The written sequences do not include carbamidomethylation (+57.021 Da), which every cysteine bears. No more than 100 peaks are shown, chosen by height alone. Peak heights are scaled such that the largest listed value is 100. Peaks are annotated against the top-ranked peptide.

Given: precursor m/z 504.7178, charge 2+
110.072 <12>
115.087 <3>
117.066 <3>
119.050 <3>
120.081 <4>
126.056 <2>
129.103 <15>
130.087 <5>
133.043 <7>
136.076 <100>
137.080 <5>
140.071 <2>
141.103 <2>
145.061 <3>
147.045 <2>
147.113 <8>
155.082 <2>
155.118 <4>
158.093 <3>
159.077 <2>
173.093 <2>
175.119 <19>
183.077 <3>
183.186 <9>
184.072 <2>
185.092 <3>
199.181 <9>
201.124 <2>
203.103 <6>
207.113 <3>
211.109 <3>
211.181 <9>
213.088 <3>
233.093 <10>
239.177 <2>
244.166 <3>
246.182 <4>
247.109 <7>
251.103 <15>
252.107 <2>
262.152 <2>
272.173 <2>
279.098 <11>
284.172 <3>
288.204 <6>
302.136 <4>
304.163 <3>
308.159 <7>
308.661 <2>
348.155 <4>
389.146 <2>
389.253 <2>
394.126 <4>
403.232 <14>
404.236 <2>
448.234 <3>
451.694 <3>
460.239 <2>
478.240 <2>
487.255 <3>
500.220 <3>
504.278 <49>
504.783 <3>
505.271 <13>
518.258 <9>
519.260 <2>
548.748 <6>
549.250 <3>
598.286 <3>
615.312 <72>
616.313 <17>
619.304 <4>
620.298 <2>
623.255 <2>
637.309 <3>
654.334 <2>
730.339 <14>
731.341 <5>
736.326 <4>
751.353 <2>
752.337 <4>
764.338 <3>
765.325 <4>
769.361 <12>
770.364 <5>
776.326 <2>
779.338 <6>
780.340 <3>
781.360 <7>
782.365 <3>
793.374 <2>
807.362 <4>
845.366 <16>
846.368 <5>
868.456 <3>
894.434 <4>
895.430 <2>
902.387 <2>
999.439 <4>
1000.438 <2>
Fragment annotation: y1 175.119 | y2 304.163 | y3 403.232 | y4 518.258 | y5 615.312 | y5++ 308.159 | y6 730.339 | y7 845.366 | b2 279.098 | b3 394.126 | y1-NH3 158.093 | y5-NH3 598.286 | a2 251.103 | internal-DP-CO 185.092 | internal-DP 213.088 | immonium Y 136.076 | immonium Y isotope 137.080 | a2 isotope 252.107 | y5++ isotope 308.661 | y3 isotope 404.236 | y4 isotope 519.260 | y5 isotope 616.313 | y6 isotope 731.341 | y7 isotope 846.368
Top hit: YDDPDVER (0.99)
Formula: C42H61N11O18
Monoisotopic mass: 1007.4196 Da
Mass error: +1.4 ppm
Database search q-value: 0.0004
Protein: Microsomal glutathione S-transferase 1 (A0A8R2QXR5)
Protein positions: 57-64
Observed mass: 1007.421 Da

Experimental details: The sample was obtained from Bombyx mori. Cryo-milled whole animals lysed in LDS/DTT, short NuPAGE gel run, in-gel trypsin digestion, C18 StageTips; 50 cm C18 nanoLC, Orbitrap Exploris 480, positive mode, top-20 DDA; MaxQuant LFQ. Experimental condition: material: whole animal; time: pupa, day 3 post-pupation; stage: pupa. Proteins were subjected to digestion with trypsin. Setup: Orbitrap Exploris 480, HCD.